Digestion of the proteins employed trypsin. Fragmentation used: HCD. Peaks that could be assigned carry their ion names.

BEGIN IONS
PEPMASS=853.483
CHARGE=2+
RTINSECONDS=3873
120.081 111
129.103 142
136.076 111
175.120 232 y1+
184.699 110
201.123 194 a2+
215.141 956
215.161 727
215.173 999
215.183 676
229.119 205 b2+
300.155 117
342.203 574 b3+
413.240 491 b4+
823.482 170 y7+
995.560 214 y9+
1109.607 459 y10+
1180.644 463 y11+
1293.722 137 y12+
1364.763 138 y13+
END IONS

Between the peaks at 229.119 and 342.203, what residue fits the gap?
The observed gap, 113.084, agrees with the residue mass of leucine or isoleucine (L/I), 113.084.

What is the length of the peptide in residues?
Peptide length = 16 residues.

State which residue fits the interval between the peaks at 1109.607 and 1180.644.
The residue matching the gap of 71.037 is alanine (A), residue mass 71.037.

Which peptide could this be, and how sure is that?
DLIALANTAGEVLLHR (very strong)

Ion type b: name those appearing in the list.
b2, b3 and b4.

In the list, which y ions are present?
y1, y7, y9, y10, y11, y12 and y13.